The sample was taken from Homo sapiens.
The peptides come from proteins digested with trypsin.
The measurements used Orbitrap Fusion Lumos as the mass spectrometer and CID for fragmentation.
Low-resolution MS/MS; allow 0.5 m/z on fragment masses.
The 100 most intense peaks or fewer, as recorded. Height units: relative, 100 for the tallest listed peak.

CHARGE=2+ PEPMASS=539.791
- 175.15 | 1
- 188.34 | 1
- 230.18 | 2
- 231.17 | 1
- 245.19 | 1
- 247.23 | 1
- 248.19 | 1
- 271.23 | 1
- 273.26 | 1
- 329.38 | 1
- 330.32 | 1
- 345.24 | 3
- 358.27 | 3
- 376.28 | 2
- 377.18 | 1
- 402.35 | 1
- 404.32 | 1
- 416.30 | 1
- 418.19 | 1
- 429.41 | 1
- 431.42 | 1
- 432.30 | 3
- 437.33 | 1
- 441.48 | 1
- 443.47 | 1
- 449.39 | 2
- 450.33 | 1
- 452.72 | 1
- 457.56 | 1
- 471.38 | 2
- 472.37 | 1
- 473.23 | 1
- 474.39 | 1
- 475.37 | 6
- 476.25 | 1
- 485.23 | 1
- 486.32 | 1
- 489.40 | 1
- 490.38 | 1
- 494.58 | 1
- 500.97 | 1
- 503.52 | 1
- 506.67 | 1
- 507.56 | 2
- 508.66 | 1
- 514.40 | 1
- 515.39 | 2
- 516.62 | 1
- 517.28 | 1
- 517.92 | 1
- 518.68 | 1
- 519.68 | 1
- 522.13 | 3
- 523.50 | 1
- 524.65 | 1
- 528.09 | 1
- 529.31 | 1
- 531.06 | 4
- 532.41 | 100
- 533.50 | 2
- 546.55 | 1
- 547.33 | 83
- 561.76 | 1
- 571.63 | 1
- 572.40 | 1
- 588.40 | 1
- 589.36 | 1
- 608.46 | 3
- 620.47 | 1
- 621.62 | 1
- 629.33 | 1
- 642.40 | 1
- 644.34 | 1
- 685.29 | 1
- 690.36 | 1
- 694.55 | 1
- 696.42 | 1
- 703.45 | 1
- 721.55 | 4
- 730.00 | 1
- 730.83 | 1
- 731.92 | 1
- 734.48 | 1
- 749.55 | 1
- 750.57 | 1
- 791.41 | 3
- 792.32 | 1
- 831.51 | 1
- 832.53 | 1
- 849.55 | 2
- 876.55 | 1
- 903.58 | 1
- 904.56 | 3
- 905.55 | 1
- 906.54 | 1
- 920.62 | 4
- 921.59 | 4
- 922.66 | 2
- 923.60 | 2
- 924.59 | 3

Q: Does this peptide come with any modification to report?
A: Yes; a TMT 6/10/11-plex tag on the N-terminus.

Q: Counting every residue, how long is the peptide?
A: The peptide has 7 residues.

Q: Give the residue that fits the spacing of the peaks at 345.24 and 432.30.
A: The observed gap, 87.06, agrees with the residue mass of serine (S), 87.03.

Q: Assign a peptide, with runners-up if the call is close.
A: (tmt)-DSDPFIR
Certainty: 98%

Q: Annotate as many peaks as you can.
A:
532.41	y4
345.24	b1
432.30	b2
547.33	b3
791.41	b5
904.56	b6
531.06	parent-H2O++
533.50	y4 isotope
792.32	b5 isotope
905.55	b6 isotope